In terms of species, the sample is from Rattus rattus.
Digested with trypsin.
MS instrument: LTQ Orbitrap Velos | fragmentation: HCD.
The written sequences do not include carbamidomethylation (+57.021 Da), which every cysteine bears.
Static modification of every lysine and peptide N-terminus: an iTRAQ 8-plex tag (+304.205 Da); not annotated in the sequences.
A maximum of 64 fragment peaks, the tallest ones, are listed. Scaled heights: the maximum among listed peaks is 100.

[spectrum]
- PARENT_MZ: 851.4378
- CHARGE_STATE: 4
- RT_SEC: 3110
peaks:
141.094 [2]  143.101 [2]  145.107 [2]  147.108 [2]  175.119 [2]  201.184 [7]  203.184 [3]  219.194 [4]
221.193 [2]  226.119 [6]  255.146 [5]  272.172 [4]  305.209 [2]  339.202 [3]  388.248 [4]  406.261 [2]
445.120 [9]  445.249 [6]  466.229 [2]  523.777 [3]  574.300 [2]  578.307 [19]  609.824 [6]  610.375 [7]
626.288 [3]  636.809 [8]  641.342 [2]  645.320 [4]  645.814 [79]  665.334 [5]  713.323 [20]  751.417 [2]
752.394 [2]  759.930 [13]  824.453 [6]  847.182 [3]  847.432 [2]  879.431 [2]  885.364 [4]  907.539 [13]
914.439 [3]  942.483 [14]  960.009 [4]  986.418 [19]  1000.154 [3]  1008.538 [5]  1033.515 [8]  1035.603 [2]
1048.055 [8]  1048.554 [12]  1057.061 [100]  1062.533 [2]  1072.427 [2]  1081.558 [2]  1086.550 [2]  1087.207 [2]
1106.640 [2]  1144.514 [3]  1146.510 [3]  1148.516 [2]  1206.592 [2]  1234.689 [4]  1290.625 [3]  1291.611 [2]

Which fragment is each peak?
mz,ion
175.119,y1 +R
272.172,y2 +P
610.375,y5 +PQL
907.539,y8 +PSL
1035.603,y9 +Q
1106.640,y10 +A
1234.689,y12 +GA
759.930,y14 2+ +QR
824.453,y15 2+ +E
960.009,y18 2+ +AAE
1008.538,y19 2+ +P
1057.061,y20 2+ +P
942.483,y27 3+
406.261,b1 +T
578.307,b3 +GD
665.334,b4 +S
523.777,b8 2+
1290.625,b10 +ED
645.814,b10 2+
255.146,y2-NH3
751.417,y14-NH3 2+
1048.055,y20-H2O 2+
1048.554,y20-NH3 2+
636.809,b10-H2O 2+
847.182,precursor-NH3 4+
226.119,internal QP
339.202,internal LPQ
466.229,internal PPAAE
626.288,internal PAGRED
305.209,tag ion
847.432,precursor-NH3 4+ 13C
1291.611,b10 13C

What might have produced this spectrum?
TGDSPAGREDPPAAEEQRGAAQPSLPQLPR
Match confidence: 0.99

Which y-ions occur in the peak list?
y1, y2, y5, y8, y9, y10, y12, y14, y15, y18, y19, y20 and y27.

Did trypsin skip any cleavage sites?
Missed cleavage count: 2; located after R8 and R18.